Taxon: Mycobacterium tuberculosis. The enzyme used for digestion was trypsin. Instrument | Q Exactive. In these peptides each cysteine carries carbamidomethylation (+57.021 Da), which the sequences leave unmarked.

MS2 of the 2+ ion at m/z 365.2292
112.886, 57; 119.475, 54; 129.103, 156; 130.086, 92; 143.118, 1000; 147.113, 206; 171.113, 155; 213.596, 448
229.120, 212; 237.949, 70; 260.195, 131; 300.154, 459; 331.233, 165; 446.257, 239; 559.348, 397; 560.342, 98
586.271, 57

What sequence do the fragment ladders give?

For the precursor at m/z 365.2292 in charge state 2+, the neutral mass is 728.444 Da.

y ions read from the C-terminal end; the starting point is water plus a proton (19.018):
y1 147.113: +128.095 = K
y2 260.195: +113.082 = L/I
y3 331.233: +71.038 = A
y4 446.257: +115.024 = D
y5 559.348: +113.091 = L/I
Between the last y ion and the whole peptide (MH+): 170.10 = possibly A + V, or G + L/I (order not shown)

Reading, N- to C-terminus: <170.10>LDALK (unresolved stretches are given as masses). I and L are not distinguished.

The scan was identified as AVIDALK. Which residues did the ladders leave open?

The gap of 170.10 is AV, calculated 170.106.
Total: 728.443 Da calculated, 728.444 Da from the precursor.

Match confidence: very strong, 99%
Interpreted peaks: y1 = 147.11, y2 = 260.20, y3 = 331.23, y4 = 446.26, y5 = 559.35, b2 = 171.11, y1-H2O = 129.10, y1-NH3 = 130.09, a2 = 143.12, internal ID = 229.12, internal IDA = 300.15